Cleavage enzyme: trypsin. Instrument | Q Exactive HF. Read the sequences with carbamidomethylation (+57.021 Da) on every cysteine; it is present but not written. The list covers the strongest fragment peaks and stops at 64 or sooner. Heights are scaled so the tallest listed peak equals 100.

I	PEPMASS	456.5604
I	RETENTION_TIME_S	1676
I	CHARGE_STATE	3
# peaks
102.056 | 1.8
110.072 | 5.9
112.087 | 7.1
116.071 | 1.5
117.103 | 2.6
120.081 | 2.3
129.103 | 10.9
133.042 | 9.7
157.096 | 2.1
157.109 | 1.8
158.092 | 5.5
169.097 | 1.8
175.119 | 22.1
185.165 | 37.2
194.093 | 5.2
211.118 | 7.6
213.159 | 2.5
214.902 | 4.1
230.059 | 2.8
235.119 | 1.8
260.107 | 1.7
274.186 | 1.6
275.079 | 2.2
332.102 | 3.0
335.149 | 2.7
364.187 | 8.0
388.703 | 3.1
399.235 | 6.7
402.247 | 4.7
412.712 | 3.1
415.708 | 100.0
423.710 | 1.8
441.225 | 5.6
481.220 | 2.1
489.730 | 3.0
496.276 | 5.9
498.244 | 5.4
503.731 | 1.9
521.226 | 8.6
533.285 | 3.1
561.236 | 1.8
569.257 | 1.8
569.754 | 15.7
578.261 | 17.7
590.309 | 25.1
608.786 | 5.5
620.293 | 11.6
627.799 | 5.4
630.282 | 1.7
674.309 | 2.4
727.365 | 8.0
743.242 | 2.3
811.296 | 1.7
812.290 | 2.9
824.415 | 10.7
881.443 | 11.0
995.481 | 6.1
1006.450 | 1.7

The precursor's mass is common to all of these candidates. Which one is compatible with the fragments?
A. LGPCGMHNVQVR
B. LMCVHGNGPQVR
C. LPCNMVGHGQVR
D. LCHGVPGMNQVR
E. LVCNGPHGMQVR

E = LVCNGPHGMQVR. The number of matched b and y ions is 4 for A, 4 for B, 4 for C, 4 for D and 16 for E.

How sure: high, 99%
Fragment assignments:
175.12	y1
274.19	y2
402.25	y3
533.29	y4
590.31	y5
727.37	y6
364.19	y6++
824.42	y7
412.71	y7++
881.44	y8
441.23	y8++
995.48	y9
498.24	y9++
578.26	y10++
627.80	y11++
213.16	b2
157.11	y1-H2O
158.09	y1-NH3
489.73	y9-NH3++
569.75	y10-NH3++
185.17	a2
235.12	internal PH
260.11	internal VC
275.08	internal CN
332.10	internal CNG
110.07	H immonium
112.09	R-NH3 immonium
133.04	C(cam) immonium